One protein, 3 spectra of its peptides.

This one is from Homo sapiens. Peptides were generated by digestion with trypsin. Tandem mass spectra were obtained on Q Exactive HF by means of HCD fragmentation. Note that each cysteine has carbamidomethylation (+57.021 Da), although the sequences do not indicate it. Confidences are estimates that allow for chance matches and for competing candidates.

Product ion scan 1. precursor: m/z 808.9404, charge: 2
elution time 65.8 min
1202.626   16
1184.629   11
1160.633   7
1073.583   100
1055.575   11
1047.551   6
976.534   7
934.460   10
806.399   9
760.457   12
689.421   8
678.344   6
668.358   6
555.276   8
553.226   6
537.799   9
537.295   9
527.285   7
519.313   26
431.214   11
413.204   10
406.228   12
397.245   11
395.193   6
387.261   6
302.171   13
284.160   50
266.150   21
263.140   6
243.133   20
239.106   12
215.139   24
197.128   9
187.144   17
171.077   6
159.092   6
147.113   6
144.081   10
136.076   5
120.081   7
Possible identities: {"LSTLEPTDAGILGTTK": "95%"}
Annotation: 147.113 -> y1, 187.144 -> internal TL-CO, 197.128 -> internal TL-H2O, 215.139 -> internal TL, 243.133 -> internal LE, 284.160 -> b3-H2O, 302.171 -> b3, 397.245 -> b4-H2O, 406.228 -> y4, 431.214 -> internal STLE, 519.313 -> y5, 537.295 -> y11^2, 537.799 -> y11^2 M+1, 555.276 -> internal PTDAGI, 689.421 -> y7, 760.457 -> y8, 976.534 -> y10, 1055.575 -> y11-H2O, 1073.583 -> y11, 1202.626 -> y12

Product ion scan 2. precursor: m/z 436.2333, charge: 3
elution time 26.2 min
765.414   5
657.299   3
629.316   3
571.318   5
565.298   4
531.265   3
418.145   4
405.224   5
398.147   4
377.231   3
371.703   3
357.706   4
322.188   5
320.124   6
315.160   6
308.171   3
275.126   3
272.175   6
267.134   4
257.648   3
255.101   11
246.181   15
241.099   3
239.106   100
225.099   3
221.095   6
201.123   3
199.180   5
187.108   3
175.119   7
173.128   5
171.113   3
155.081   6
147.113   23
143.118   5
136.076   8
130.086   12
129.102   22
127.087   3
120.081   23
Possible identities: {"PGIHHSLFGDVK": "99%"}
Annotation: 120.081 -> immonium F, 127.087 -> a2, 129.102 -> y1-H2O, 130.086 -> y1-NH3, 147.113 -> y1, 155.081 -> b2, 246.181 -> y2, 308.171 -> internal GIH, 315.160 -> b6^2, 320.124 -> internal FGD, 371.703 -> b7^2, 377.231 -> a4, 405.224 -> b4, 531.265 -> b10^2, 565.298 -> y5, 629.316 -> b6, 765.414 -> y7

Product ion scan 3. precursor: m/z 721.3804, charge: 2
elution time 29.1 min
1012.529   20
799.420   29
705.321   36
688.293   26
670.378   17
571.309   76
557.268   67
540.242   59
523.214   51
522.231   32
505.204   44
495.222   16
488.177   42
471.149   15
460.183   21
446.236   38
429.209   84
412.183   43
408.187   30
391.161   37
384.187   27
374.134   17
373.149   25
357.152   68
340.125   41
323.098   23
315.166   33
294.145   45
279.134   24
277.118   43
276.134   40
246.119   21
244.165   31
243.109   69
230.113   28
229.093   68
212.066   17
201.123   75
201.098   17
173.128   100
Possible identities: {"TVTQNVEVPETPK": "99%"}
Annotation: 173.128 -> a2, 201.123 -> b2, 244.165 -> y2, 571.309 -> y5, 670.378 -> y6, 799.420 -> y7, 1012.529 -> y9

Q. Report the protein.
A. Melanoma-associated antigen D2 (MAGED2, Q9UNF1).

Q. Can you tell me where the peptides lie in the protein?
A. TVTQNVEVPETPK (32-44), LSTLEPTDAGILGTTK (349-364), PGIHHSLFGDVK (402-413).

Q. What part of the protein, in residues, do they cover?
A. 41 of 606 amino acid residues (7%).